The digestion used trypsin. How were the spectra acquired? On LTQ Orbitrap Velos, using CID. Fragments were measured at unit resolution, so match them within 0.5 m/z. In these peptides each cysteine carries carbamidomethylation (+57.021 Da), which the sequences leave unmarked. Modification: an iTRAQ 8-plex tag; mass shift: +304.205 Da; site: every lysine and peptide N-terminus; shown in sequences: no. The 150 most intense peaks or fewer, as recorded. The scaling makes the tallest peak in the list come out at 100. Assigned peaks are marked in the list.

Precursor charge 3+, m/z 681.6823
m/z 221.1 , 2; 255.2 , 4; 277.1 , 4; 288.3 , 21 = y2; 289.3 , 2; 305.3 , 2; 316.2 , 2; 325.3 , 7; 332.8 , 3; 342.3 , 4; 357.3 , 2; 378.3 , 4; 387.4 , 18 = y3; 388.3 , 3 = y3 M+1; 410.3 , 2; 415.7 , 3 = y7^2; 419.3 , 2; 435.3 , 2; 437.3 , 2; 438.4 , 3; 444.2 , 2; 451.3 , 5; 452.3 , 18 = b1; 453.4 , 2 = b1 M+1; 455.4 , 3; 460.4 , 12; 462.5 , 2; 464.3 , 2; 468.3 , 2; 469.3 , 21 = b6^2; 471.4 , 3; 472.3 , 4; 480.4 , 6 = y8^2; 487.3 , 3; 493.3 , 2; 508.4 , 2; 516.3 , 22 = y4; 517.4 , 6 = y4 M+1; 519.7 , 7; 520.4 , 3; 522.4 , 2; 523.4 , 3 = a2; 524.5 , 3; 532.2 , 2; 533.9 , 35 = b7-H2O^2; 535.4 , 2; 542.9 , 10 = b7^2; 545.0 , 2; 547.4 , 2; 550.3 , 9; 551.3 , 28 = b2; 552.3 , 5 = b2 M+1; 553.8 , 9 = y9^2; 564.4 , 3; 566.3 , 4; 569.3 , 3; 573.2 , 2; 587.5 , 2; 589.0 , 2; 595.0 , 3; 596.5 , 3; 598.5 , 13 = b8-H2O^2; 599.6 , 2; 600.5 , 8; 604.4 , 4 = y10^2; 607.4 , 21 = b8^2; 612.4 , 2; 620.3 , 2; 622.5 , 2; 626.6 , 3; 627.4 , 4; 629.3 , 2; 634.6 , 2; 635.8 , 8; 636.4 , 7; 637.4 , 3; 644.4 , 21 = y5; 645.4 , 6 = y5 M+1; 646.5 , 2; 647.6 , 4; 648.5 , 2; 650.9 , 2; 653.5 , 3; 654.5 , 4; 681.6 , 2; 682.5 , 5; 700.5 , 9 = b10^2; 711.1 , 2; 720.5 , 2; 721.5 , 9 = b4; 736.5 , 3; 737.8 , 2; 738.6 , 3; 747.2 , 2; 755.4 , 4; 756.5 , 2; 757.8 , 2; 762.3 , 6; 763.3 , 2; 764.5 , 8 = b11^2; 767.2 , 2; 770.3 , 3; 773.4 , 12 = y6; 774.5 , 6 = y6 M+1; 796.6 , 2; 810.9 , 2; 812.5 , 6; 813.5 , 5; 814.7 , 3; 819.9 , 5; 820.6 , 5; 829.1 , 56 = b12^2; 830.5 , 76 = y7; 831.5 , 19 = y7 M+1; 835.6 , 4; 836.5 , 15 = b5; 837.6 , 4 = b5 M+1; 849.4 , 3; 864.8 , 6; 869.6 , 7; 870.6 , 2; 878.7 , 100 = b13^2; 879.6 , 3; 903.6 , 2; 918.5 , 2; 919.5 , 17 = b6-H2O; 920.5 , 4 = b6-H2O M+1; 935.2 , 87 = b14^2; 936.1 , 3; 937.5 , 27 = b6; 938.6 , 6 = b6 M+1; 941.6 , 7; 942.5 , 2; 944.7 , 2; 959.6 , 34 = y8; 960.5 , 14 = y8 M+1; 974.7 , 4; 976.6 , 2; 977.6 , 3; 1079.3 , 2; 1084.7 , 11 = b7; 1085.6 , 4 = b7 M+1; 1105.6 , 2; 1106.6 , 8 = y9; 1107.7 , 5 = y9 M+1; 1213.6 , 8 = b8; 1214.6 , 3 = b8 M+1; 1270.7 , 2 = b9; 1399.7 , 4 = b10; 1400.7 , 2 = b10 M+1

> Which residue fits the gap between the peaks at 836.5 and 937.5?
The residue matching the gap of 101.0 is threonine (T), residue mass 101.0.

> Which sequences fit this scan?
1. M[+15.9949]VLGDTFEGEQEVIR (confidence 0.99)

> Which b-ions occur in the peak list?
b1, b2, b4, b5, b6, b7, b8, b9, b10, b11, b12, b13 and b14.

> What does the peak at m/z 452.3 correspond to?
m/z 452.3 is due to b1, that is, the first residue (M), charge 1+.

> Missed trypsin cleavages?
Zero missed sites.